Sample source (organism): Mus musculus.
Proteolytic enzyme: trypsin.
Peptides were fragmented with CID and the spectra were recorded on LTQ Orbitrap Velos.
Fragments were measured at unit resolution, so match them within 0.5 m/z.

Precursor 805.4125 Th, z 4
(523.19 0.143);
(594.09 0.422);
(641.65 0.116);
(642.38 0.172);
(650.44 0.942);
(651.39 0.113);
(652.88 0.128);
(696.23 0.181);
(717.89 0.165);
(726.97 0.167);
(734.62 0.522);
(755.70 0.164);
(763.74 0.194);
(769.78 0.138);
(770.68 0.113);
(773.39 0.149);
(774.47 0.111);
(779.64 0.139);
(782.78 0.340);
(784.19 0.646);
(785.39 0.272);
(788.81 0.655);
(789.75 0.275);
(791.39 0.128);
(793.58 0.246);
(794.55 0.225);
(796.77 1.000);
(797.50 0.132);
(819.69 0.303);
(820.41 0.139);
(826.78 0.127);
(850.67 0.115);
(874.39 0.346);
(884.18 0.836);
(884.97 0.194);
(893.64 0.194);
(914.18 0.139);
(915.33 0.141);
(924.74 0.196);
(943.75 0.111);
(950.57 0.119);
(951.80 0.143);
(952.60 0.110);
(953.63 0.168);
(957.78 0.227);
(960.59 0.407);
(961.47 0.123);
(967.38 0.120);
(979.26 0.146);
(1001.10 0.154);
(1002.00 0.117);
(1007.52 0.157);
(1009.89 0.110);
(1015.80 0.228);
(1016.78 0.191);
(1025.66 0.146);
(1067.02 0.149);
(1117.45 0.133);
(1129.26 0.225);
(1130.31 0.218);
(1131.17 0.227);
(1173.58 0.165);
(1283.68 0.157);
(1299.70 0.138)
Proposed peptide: [TMT6plex]-RLNFLSPELPAVAEFSTNETMGHSADR, 0.99
Modifications: a TMT 6/10/11-plex tag on the N-terminus
Chemical formula: C137[13C]4H221N38[15N]O45S
Mass error: +5.6 ppm
Bonds covered: 12 of 26
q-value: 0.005
Annotated peaks:
| m/z | ion |
|---|---|
| 594.09 | b8++ |
| 642.38 | y6 |
| 650.44 | b9++ |
| 726.97 | y13++ |
| 734.62 | b11++ |
| 773.39 | y7 |
| 784.19 | b12++ |
| 791.39 | y14++ |
| 819.69 | b13++ |
| 826.78 | y15++ |
| 874.39 | y8 |
| 884.18 | b14++ |
| 957.78 | b15++ |
| 960.59 | b6 or y18++ |
| 1001.10 | b16++ |
| 1117.45 | y10 |
| 1173.58 | y22++ or b19++ |
| 1299.70 | b9 |